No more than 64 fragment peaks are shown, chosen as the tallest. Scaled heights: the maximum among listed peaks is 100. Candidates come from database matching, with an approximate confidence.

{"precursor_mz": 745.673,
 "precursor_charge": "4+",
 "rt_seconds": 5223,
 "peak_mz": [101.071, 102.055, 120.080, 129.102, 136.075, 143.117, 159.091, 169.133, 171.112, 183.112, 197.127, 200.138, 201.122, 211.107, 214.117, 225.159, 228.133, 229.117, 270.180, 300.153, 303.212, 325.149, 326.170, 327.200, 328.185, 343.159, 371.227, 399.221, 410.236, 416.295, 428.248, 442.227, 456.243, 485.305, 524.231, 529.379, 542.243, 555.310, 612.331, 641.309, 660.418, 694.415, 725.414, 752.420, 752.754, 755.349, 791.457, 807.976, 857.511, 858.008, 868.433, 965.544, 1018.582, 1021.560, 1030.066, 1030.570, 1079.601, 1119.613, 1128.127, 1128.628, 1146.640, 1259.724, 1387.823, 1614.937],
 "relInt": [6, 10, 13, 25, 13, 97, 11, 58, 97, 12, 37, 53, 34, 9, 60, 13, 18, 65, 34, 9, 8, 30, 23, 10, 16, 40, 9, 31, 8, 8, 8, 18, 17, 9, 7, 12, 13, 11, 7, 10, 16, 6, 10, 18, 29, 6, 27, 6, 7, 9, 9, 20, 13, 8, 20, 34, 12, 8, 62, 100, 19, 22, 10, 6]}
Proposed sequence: AVVEVNIPVESEVNLKLQNIMMLLRK (prob. 0.99)
Mods: none
Chemical formula: C132H231N35O38S2
Theoretical neutral mass: 2978.6661 Da
Backbone bonds with an ion: 19 of 25
Species: Homo sapiens
Order not shown by the fragments: A1-V2, V5-N6, S11-E12, N14-L15, N19-I20, R25-K26
Annotation:
y2: 303.212
y3: 416.295
y4: 529.379
y5: 660.418
y6: 791.457
y8: 1018.582
y9: 1146.640
y10: 1259.724
y11: 1387.823
y11++: 694.415
y13: 1614.937
y13++: 807.976
y14++: 857.511
y16++: 965.544
y17++: 1030.066
y18++: 1079.601
y19++: 1128.127
y19+++: 752.420
b2: 171.112
b3: 270.180
b4: 399.221
b6: 612.331
b7: 725.414
y1-H2O: 129.102
y3-NH3++: 200.138
y17-NH3++: 1021.560
a2: 143.117
a4: 371.227
int PV-CO: 169.133
int PV: 197.127
int VE-CO: 201.122
int VE-H2O: 211.107
int VN: 214.117
int NI: 228.133
int VE: 229.117
int EVN-H2O: 325.149
int PVE: 326.170
int VNI: 327.200
int VVE: 328.185
int EVN: 343.159
int VEVN: 442.227
int EVNI: 456.243
int PVESE: 542.243
int PVESEV: 641.309
immonium Q: 101.071
immonium E: 102.055
y19+++ 13C: 752.754
y14++ 13C: 858.008
y17++ 13C: 1030.570
y19++ 13C: 1128.628

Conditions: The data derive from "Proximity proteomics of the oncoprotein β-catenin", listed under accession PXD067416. Species of origin: Homo sapiens. Experimental condition: strain: HEK293T; material: cells, streptavidin pull-down of biotinylated proteins; treatment: biotin; dose: 500 µM biotin; time: 0.5 h biotin labelling; medium: DMEM with 10% fetal bovine serum. The enzyme used for digestion was trypsin. Instrument: LTQ Orbitrap Velos (fragmentation by HCD).